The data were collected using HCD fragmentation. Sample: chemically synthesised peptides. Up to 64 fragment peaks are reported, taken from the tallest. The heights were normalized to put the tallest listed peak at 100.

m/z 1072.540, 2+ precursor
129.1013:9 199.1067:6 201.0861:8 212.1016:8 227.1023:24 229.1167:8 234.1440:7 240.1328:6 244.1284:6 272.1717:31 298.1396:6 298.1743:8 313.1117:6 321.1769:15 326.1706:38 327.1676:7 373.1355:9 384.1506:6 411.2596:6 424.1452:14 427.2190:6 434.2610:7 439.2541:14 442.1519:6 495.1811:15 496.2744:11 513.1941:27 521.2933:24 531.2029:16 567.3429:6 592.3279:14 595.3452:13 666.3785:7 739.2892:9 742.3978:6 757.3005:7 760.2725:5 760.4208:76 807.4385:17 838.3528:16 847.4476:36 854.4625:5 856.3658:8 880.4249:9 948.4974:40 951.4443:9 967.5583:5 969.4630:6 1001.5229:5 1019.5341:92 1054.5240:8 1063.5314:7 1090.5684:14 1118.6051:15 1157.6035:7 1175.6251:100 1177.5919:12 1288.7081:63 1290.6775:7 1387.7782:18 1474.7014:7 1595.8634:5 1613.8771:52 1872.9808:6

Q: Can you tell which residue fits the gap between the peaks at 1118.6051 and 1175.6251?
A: Gap: 57.0200 | Match: glycine (G) | Residue mass: 57.0215

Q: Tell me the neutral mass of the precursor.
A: Neutral mass: 2143.065 Da; formula: (m/z − 1.00728) × 2.

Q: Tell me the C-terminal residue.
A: K, lysine.

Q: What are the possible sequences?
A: AEGDGTPEVLGVATSPAASLSSK - 0.99

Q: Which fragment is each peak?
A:
y2+: 234.1440
y3+: 321.1769
y4+: 434.2610
y5+: 521.2933
y6+: 592.3279
y8+: 760.4208
y9+: 847.4476
y10+: 948.4974
y11+: 1019.5341
y12+: 1118.6051
y13+: 1175.6251
y14+: 1288.7081
y15+: 1387.7782
y17+: 1613.8771
y17++: 807.4385
b2+: 201.0861
b4+: 373.1355
b6+: 531.2029
b8+: 757.3005
b9+: 856.3658
y1-H2O+: 129.1013
y11-H2O+: 1001.5229
y13-H2O+: 1157.6035
y17-H2O+: 1595.8634
b6-H2O+: 513.1941
b8-H2O+: 739.2892
b9-H2O+: 838.3528
b10-H2O+: 951.4443
parent-H2O++: 1063.5314
int TP: 199.1067
int PE: 227.1023
int EV: 229.1167
int PAA: 240.1328
int PEV: 326.1706
int SPAA: 327.1676
int TPEV: 427.2190
int PEVL: 439.2541
int PEVLG: 496.2744
int PEVLGV: 595.3452

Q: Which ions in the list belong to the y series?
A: y2, y3, y4, y5, y6, y8, y9, y10, y11, y12, y13, y14, y15 and y17.

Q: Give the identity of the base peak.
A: The signal at m/z 1175.6251 corresponds to y13+, namely the last 13 residues (GVATSPAASLSSK), charge 1+.

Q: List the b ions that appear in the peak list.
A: b2, b4, b6, b8 and b9.

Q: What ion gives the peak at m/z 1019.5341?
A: That's y11+ at m/z 1019.5341, in other words the last 11 residues (ATSPAASLSSK), charge 1+.